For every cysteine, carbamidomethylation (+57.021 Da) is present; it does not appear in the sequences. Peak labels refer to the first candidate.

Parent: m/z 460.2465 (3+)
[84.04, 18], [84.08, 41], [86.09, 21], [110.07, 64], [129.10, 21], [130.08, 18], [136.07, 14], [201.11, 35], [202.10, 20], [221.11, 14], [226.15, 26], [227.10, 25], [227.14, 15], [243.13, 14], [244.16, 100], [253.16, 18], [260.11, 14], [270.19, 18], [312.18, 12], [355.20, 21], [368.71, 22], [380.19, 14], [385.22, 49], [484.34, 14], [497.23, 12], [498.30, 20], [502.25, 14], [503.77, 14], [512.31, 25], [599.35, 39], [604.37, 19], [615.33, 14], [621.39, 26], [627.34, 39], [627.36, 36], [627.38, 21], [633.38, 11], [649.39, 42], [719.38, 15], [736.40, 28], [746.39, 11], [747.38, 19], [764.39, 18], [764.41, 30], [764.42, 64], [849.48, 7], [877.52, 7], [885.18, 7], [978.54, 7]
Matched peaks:
244.16  y2 +PK
502.25  y4 +EE
615.33  y5 +I
385.22  b3 +DIR
498.30  b4 +I
627.34  b5 +E
764.41  b6 +H
503.77  b8^2 +IE
227.14  y2-NH3
355.20  y3-H2O
746.39  b6-H2O
747.38  b6-NH3
599.35  a5
736.40  a6
380.19  int(IEH)
512.31  int(IRIE)
84.04  E-H2O immonium
Proposed sequence: DIRIEHIEEPK, 0.99
Modifications: none; Molecular formula: C60H99N17O20; Theoretical neutral mass: 1377.7252 Da; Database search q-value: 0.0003; Species: Bacillus subtilis; Measured neutral mass: 1377.718 Da

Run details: The origin of the sample is Bacillus subtilis. Conditions of this sample: extract: phosphopeptide enrichment. Proteolytic enzyme: trypsin. Instrument used: TripleTOF 5600.